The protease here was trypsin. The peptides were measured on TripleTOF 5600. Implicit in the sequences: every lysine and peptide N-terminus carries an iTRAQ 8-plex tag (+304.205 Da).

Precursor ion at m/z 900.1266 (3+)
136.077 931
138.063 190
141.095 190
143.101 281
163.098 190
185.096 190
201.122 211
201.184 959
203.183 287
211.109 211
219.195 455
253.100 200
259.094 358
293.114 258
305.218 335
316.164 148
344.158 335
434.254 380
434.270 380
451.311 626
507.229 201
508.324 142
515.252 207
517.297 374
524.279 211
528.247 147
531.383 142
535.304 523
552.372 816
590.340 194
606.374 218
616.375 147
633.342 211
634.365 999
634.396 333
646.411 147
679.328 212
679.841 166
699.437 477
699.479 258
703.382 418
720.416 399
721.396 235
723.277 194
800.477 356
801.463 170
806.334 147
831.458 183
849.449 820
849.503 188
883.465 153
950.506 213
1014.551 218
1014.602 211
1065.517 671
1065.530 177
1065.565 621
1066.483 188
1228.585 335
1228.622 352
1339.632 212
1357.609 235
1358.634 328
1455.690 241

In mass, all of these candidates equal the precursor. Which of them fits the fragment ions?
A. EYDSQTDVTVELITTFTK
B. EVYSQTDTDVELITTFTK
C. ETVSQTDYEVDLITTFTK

C - ETVSQTDYEVDLITTFTK. Matched ions (b and y): 6 for A, 7 for B and 13 for C.

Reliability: 99%
Peak labels:
634.365,b3
136.077,immonium Y
849.449,b5
552.372,y2
451.311,y1
535.304,b2
699.437,y3
703.382,b4-H2O
434.254,b1
517.297,b2-H2O
800.477,y4
1228.585,b8
721.396,b4
1357.609,b9
606.374,a3
950.506,b6
1339.632,b9-H2O
201.122,int(TV)
1014.602,y6
831.458,b5-H2O
1065.530,b7